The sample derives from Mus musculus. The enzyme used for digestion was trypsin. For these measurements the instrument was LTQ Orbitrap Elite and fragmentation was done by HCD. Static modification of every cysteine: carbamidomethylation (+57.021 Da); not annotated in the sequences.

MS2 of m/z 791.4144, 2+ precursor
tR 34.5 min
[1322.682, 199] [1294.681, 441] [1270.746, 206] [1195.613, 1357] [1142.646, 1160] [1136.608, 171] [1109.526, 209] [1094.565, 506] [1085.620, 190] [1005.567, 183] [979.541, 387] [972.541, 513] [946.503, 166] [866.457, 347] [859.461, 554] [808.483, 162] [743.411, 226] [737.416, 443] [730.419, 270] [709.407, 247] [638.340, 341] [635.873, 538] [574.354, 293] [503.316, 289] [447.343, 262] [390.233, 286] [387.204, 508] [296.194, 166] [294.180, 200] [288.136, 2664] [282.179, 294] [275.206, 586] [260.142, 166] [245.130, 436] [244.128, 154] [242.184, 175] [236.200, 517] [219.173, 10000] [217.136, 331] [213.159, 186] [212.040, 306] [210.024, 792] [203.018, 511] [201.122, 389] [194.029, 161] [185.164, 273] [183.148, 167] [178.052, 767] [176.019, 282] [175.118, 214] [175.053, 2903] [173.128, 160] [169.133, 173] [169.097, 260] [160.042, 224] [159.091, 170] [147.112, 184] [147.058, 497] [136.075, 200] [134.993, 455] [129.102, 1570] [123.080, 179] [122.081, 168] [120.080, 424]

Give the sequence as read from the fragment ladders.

The precursor has m/z 791.4144 and charge 2+, which gives a neutral mass of 1580.814 Da.

y ions read from the C-terminal end; the starting point is water plus a proton (19.018):
y1 147.112: +128.094 = K
y2 275.206: +128.094 = K
y3 390.233: +115.027 = D
y4 503.316: +113.083 = L/I
y5 574.354: +71.038 = A
y6 737.416: +163.062 = Y
y7 866.457: +129.041 = E
y8 979.541: +113.084 = L/I
y9 1094.565: +115.024 = D
y10 1195.613: +101.048 = T
y11 1294.681: +99.068 = V
Remainder from the last y ion to MH+: 287.14 = a gap (could be M + R, or T + W, in either order)

Starting from a proton (1.007), the b series reads from the N-terminus:
b? 175.053: +174.046 = a mass that would fit S + S
b? 288.136: +113.083 = L/I
b? 387.204: +99.068 = V

That gives [174.046 Da]LVTDLEYALDKK; these steps do not settle the rest. L = Leu or Ile.

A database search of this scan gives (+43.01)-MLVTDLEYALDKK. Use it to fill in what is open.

- (+43.01)-M: calculated 174.046, observed 174.046
Peptide mass: 1580.812 Da (calculated).

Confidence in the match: 85%
Ion assignments:
- b1, 175.053
- b2, 288.136
- y1-18, 129.102
- y10, 1195.613
- y2, 275.206
- b3, 387.204
- y9, 1094.565
- a1, 147.058
- y6, 737.416
- y11, 1294.681
- y8, 979.541
- y7, 866.457
- y5, 574.354
- y4, 503.316
- y3, 390.233
- immonium Y, 136.075
- y1, 147.112
- a2, 260.142